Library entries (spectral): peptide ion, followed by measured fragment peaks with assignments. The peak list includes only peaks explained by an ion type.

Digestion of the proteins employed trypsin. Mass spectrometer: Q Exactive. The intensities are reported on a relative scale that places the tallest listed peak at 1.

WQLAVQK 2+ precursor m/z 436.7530
101.072	0.11 [immonium Q]
129.102	0.38 [y1-18]
130.086	0.19 [y1-17]
147.113	0.28 [y1]
159.092	1.00 [immonium W]
257.161	0.18 [y2-18]
258.144	0.28 [y2-17]
275.172	0.19 [y2]
298.118	0.16 [b2-17]
315.145	0.11 [b2]
374.240	0.15 [y3]
445.279	0.16 [y4]
558.363	0.26 [y5]
669.394	0.33 [y6-17]
686.425	0.11 [y6]
Assignment confidence: secure

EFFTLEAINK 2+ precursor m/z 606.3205
120.081	1.00 [immonium F]
129.103	0.18 [y1-18]
130.087	0.07 [y1-17]
147.113	0.13 [y1]
187.144	0.07 [int. TL-28]
215.139	0.08 [int. TL]
244.130	0.09 [y2-17]
249.124	0.59 [a2]
259.108	0.09 [b2-18]
261.156	0.33 [y2]
277.119	0.14 [b2]
314.171	0.13 [int. LEA]
374.240	0.08 [y3]
415.219	0.11 [int. TLEA]
445.277	0.17 [y4]
507.224	0.09 [b4-18]
574.319	0.23 [y5]
687.404	0.22 [y6]
788.453	0.21 [y7]
935.523	0.13 [y8]
Assignment confidence: secure

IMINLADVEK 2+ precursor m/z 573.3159
104.054	0.15 [immonium M]
129.103	0.20 [y1-18]
130.087	0.15 [y1-17]
147.113	0.27 [y1]
201.123	0.14 [int. VE-28]
217.137	1.00 [a2]
228.135	0.24 [int. IN]
229.116	0.11 [int. VE]
245.132	0.34 [b2]
375.225	0.12 [y3]
414.198	0.12 [int. NLAD]
490.251	0.13 [y4]
561.287	0.20 [y5]
674.372	0.16 [y6]
788.416	0.37 [y7]
901.500	0.43 [y8]
1032.549	0.13 [y9]
Assignment confidence: secure

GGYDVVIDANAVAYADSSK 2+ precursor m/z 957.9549
129.102	0.18 [y1-18]
136.076	1.00 [immonium Y]
147.113	0.19 [y1]
278.114	0.16 [b3]
393.141	0.55 [b4]
464.213	0.27 [a5]
492.210	0.41 [b5]
507.241	0.22 [y5]
591.282	0.15 [b6]
670.303	0.30 [y6]
741.342	0.39 [y7]
1025.491	0.15 [y10]
1096.525	0.18 [y11]
1211.555	0.37 [y12]
1324.642	0.35 [y13]
1423.717	0.25 [y14]
Assignment confidence: probable

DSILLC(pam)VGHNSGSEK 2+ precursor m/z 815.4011
110.072	0.14 [immonium H]
129.103	0.22 [y1-18]
130.086	0.11 [y1-17]
147.113	0.25 [y1]
203.067	0.15 [b2]
227.175	0.12 [int. IL]
258.145	0.11 [y2-18]
276.155	0.11 [y2]
298.139	0.86 [b3-18]
316.151	1.00 [b3]
429.235	0.53 [b4]
544.746	0.15 [y10^2]
601.283	0.14 [y11^2]
621.284	0.28 [y6]
657.828	0.14 [y12^2]
758.339	0.17 [y7]
914.433	0.33 [y9]
1070.475	0.12 [y10-18]
1088.479	0.69 [y10]
1201.565	0.44 [y11]
1314.659	0.25 [y12]
Assignment confidence: secure